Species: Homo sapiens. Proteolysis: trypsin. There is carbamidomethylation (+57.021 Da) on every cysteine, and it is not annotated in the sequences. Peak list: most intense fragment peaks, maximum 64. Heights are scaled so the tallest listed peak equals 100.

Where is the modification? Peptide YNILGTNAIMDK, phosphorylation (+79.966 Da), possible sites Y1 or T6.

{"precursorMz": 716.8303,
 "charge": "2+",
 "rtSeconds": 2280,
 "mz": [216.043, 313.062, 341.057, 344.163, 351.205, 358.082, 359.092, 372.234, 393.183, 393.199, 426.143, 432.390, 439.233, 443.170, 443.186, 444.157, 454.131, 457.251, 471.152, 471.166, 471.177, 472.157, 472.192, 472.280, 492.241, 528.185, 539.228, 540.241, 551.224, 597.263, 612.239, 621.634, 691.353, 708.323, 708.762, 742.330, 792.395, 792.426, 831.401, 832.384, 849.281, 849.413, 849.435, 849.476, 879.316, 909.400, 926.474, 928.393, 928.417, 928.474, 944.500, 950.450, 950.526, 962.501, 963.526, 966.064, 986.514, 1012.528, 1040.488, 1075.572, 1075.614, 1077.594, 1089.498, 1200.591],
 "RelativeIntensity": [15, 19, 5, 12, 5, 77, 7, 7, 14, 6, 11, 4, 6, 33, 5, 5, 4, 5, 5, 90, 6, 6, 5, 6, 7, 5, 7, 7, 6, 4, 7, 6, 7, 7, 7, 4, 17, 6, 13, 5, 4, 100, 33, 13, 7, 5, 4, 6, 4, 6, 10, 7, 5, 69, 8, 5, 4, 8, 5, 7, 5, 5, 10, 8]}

The answer is Y1, corresponding to Y[Phospho]NILGTNAIMDK. What is seen for b(2) at 358.082, b(3) at 471.166 and y(8) at 849.413 fits Y1 and does not fit T6.

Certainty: high, 99%
Interpreted peaks:
  216.043 a(1)
  341.057 b(2)-NH3
  358.082 b(2)
  393.183 y(3)
  443.170 a(3)
  471.166 b(3)
  691.353 y(6)
  708.323 p-NH3²⁺
  792.395 y(7)
  831.401 y(8)-H2O
  832.384 y(8)-NH3
  849.413 y(8)
  909.400 b(8)-H2O
  944.500 y(9)-H2O
  962.501 y(9)
  1040.488 b(9)